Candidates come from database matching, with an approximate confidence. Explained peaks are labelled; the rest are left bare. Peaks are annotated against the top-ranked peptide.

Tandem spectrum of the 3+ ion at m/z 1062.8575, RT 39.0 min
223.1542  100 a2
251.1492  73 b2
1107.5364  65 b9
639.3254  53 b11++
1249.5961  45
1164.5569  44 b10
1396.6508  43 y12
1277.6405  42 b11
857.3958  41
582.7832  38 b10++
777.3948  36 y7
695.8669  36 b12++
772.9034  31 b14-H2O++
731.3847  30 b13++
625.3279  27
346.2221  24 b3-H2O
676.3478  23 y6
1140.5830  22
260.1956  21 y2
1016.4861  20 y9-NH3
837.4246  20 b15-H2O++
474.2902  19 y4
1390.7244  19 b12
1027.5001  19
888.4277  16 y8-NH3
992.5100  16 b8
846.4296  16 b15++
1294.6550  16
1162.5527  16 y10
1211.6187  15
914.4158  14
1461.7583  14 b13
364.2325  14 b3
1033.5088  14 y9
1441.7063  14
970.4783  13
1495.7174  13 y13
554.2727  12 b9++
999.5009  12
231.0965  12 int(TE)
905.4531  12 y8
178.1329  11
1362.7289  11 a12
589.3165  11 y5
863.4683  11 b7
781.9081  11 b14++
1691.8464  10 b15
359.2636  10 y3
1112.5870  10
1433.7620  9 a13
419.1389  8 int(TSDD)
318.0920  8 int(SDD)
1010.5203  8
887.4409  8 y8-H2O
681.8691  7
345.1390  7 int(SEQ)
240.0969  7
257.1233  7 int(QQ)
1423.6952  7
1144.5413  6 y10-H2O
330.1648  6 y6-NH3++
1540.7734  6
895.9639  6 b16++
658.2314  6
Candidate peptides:
- HILIDRDEN[+0.9840]GILATEVFSEQQTSDDVLK, high
Elemental formula: C137H220N36O51
Precursor error: -6.9 ppm
Explained intensity: 77%
Cleavages seen: 21 of 27
Source protein: Orn/DAP/Arg decarboxylase 2 (Fjoh_2811, A5FG36)
Taxon: Flavobacterium johnsoniae
Measured neutral mass: 3185.551 Da
Residues whose order the peaks leave open: H1-I2, I4-D7, F17-S18, L27-K28

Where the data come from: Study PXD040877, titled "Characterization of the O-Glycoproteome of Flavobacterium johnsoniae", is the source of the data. The sample under study is from Flavobacterium johnsoniae UW101. Experimental condition: strain: UW101; material: soluble fraction; extract: SDS-PAGE gel bands, trypsin digest. Digestion protease: trypsin. What were the spectra measured on? Orbitrap Fusion Lumos.